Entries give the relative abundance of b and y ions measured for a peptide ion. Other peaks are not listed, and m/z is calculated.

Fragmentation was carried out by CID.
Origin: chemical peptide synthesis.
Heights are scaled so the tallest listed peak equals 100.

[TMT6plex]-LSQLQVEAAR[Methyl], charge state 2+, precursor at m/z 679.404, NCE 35
260.172	2 "y2"
331.209	35 "y3"
343.254	34 "b1"
344.193	4 "y6²⁺"
430.286	17 "b2"
460.251	8 "y4"
558.345	53 "b3"
559.320	26 "y5"
671.429	35 "b4"
687.378	11 "y6"
799.488	68 "b5"
800.462	52 "y7"
898.556	34 "b6"
928.521	20 "y8"
1015.553	100 "y9"
1027.599	58 "b7"
1098.636	31 "b8"
1169.673	37 "b9"

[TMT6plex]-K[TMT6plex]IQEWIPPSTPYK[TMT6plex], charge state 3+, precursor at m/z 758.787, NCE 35
376.276	4 "y1"
414.789	3 "b3²⁺"
479.310	8 "b4²⁺"
509.792	78 "y7²⁺"
539.339	2 "y2"
572.350	38 "b5²⁺"
628.892	100 "b6²⁺"
636.392	13 "y3"
677.418	5 "b7²⁺"
725.945	2 "b8²⁺"
737.440	5 "y4"
819.985	2 "b10²⁺"
824.472	3 "y5"
921.524	9 "y6"
950.043	1 "b12²⁺"
957.613	1 "b4"
1018.577	47 "y7"
1131.661	1 "y8"
1143.693	3 "b5"
1256.777	29 "b6"

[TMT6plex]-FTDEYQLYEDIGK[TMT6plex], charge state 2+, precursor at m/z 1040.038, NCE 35
376.276	17 "y1"
377.239	13 "b1"
433.297	33 "y2"
477.261	1 "y6²⁺"
478.286	8 "b2"
546.381	87 "y3"
593.313	100 "b3"
661.408	29 "y4"
722.356	39 "b4"
790.451	27 "y5"
885.419	29 "b5"
953.514	58 "y6"
1013.478	56 "b6"
1066.598	30 "y7"
1126.562	47 "b7"
1194.657	16 "y8"
1289.625	23 "b8"
1357.720	30 "y9"
1418.668	20 "b9"
1486.763	56 "y10"
1533.695	67 "b10"
1601.790	9 "y11"
1646.779	14 "b11"
1702.837	16 "y12"
1703.800	16 "b12"

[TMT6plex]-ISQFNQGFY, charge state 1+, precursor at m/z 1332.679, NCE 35
430.286	5 "b2"
558.345	20 "b3"
628.273	1 "y5"
705.413	24 "b4"
775.341	3 "y6"
819.456	36 "b5"
903.400	4 "y7"
947.515	59 "b6"
990.432	3 "y8"
1004.536	48 "b7"
1151.605	100 "b8"

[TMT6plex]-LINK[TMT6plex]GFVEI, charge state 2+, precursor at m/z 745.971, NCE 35
343.254	7 "b1"
456.338	5 "b2"
464.323	11 "b4²⁺"
492.834	6 "b5²⁺"
566.368	41 "b6²⁺"
570.381	4 "b3"
615.902	60 "b7²⁺"
680.424	100 "b8²⁺"
921.561	4 "y6"
927.639	1 "b4"
1035.604	10 "y7"
1131.729	3 "b6"
1148.688	11 "y8"
1230.797	1 "b7"

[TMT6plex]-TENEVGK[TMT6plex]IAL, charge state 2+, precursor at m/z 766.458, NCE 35
331.218	4 "b1"
460.260	12 "b2"
574.303	6 "b3"
601.353	1 "y9²⁺"
608.851	71 "b7²⁺"
665.393	56 "b8²⁺"
673.481	5 "y4"
700.911	100 "b9²⁺"
703.346	23 "b4"
730.502	20 "y5"
802.414	12 "b5"
829.571	17 "y6"
859.436	3 "b6"
958.613	11 "y7"
1072.656	13 "y8"
1201.699	7 "y9"

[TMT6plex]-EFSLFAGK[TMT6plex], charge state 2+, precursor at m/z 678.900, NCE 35
359.213	57 "b1"
376.276	27 "y1"
433.297	62 "y2"
499.797	1 "y7²⁺"
504.334	76 "y3"
506.281	43 "b2"
593.313	71 "b3"
651.403	100 "y4"
706.397	52 "b4"
764.487	43 "y5"
851.519	61 "y6"
853.466	68 "b5"
924.503	44 "b6"
981.524	15 "b7"
998.587	66 "y7"

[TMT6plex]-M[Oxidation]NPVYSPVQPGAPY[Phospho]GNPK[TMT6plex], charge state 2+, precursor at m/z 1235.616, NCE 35
376.276	3 "y1"
377.206	3 "b1"
473.328	30 "y2"
491.249	8 "b2"
587.371	3 "y3"
588.301	3 "b3"
644.393	6 "y4"
687.370	13 "b4"
850.433	32 "b5"
887.423	9 "y5"
937.465	40 "b6"
941.969	1 "y15²⁺"
984.475	59 "y6"
990.495	2 "y16²⁺"
1034.518	2 "b7"
1055.512	11 "y7"
1112.534	40 "y8"
1133.586	32 "b8"
1209.587	100 "y9"
1261.645	72 "b9"
1337.645	2 "y10"
1358.698	1 "b10"
1415.719	4 "b11"
1436.714	16 "y11"
1486.756	29 "b12"
1533.766	32 "y12"
1620.798	18 "y13"
1783.862	8 "y14"
1826.839	1 "b14"
1882.930	3 "y15"
1883.860	2 "b15"
1979.983	7 "y16"
1997.903	8 "b16"